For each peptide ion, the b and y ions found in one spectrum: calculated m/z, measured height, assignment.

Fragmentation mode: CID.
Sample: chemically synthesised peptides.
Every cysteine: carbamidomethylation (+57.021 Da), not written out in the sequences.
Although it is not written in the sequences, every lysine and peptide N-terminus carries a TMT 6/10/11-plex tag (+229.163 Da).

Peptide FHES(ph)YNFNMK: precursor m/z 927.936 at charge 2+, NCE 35
376.276 230 y1
377.239 70 b1
507.316 40 y2
514.298 60 b2
617.760 20 b7^2
621.359 30 y3
643.340 80 b3
674.782 10 b8^2
739.820 999 y9^2
740.302 110 b9^2
768.428 50 y4
810.339 20 b4
882.471 90 y5
1045.534 160 y6
1087.445 20 b6
1212.532 30 y7
1234.513 20 b7
1348.556 20 b8
1478.634 20 y9
1479.597 40 b9

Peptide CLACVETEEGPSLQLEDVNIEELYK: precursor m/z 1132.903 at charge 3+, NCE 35
376.276 418 y1
390.201 46 b1
503.285 46 b2
512.300 46 y6^2
539.339 325 y2
574.322 93 b3
618.855 23 y8^2
652.423 186 y3
676.369 46 y9^2
734.353 93 b4
740.890 93 y10^2
781.466 209 y4
797.432 46 y11^2
833.421 232 b5
861.462 93 y12^2
910.508 465 y5
918.004 70 y13^2
961.520 93 y14^2
962.464 279 b6
1010.046 116 y15^2
1023.592 395 y6
1038.557 302 y16^2
1063.511 232 b7
1103.078 999 y17^2
1137.635 70 y7
1167.599 46 y18^2
1192.554 256 b8
1218.123 46 y19^2
1236.704 186 y8
1282.645 46 y20^2
1321.597 441 b9
1332.179 46 y21^2
1351.731 186 y9
1378.618 256 b10
1412.194 70 y22^2
1447.713 46 y23^2
1475.671 23 b11
1480.773 163 y10
1504.255 46 y24^2
1562.703 46 b12
1593.857 70 y11
1675.787 93 b13
1721.916 70 y12
1803.845 46 b14
1835.000 23 y13
1922.032 23 y14

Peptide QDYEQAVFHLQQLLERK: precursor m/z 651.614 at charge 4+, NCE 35
266.692 20 y2^2
331.213 10 y3^2
358.229 10 b1
376.276 70 y1
387.755 40 y4^2
444.297 10 y5^2
465.287 260 y9^3
473.256 160 b2
508.327 60 y6^2
514.310 330 y10^3
532.377 50 y2
547.333 130 y11^3
571.012 130 y12^3
572.356 230 y7^2
613.698 50 y13^3
628.898 619 y8^2
636.319 150 b3
661.419 50 y3
674.330 140 b9^2
697.427 729 y9^2
711.067 170 y15^3
730.872 80 b10^2
743.394 30 b16^3
749.409 110 y16^3
765.362 150 b4
770.962 999 y10^2
820.496 280 y11^2
856.014 170 y12^2
858.931 30 b12^2
893.420 90 b5
915.473 60 b13^2
920.044 60 y13^2
964.457 160 b6
1036.536 30 b15^2
1063.526 90 b7
1143.705 20 y7
1210.594 60 b8

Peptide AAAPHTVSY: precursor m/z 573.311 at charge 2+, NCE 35
269.113 80 y2
339.200 293 b5^2
368.182 333 y3
372.244 27 b2
389.724 999 b6^2
439.258 613 b7^2
443.282 226 b3
469.229 67 y4
482.774 932 b8^2
540.334 93 b4
677.393 226 b5
703.341 67 y6
778.441 67 b6

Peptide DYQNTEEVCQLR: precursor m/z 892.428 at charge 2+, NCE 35
288.203 30 y2
345.197 559 b1
402.705 40 y6^2
416.262 70 y3
508.260 260 b2
517.750 10 y8^2
576.292 220 y4
636.319 500 b3
675.361 719 y5
720.333 10 y11^2
750.362 360 b4
804.403 539 y6
851.410 290 b5
933.446 240 y7
980.452 539 b6
1034.494 310 y8
1109.495 999 b7
1148.536 450 y9
1208.563 589 b8
1276.595 270 y10
1368.594 150 b9
1439.658 669 y11
1496.652 160 b10
1609.737 200 b11

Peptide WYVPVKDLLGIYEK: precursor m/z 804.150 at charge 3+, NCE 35
376.276 120 y1
416.250 130 b1
505.318 90 y2
579.313 270 b2
616.384 50 b6^2
668.382 300 y3
673.897 999 b7^2
678.381 330 b3
730.439 360 b8^2
768.974 80 y9^2
775.434 20 b4
781.466 100 y4
786.981 250 b9^2
815.492 330 b10^2
818.508 40 y10^2
838.487 390 y5
867.034 859 y11^2
872.034 290 b11^2
874.502 30 b5
916.568 200 y12^2
951.571 160 y6
953.566 120 b12^2
998.100 330 y13^2
1018.087 170 b13^2
1064.655 290 y7
1179.682 50 y8
1346.787 10 b7
1733.061 20 y11

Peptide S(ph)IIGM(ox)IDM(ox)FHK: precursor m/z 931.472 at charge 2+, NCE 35
376.276 400 y1
397.169 180 b1
510.253 20 b2
513.335 250 y2
620.307 30 y8^2
623.337 490 b3
660.403 150 y3
676.849 20 y9^2
680.358 100 b4
733.391 20 y10^2
743.837 839 b10^2
807.438 999 y4
827.394 220 b5
922.465 250 y5
940.478 60 b6
1035.549 110 y6
1055.505 749 b7
1182.585 60 y7
1202.540 60 b8
1239.606 430 y8
1349.608 80 b9
1352.690 230 y9
1465.774 150 y10
1486.667 130 b10

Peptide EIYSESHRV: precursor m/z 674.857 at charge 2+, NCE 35
249.643 10 y4^2
274.187 30 y2
314.164 10 y5^2
359.213 340 b1
411.246 70 y3
439.212 20 y7^2
472.297 230 b2
498.278 490 y4
538.267 70 b7^2
616.317 999 b8^2
627.321 220 y5
635.360 360 b3
714.353 120 y6
722.392 80 b4
851.435 509 b5
877.416 260 y7
938.467 200 b6
990.500 280 y8
1075.526 60 b7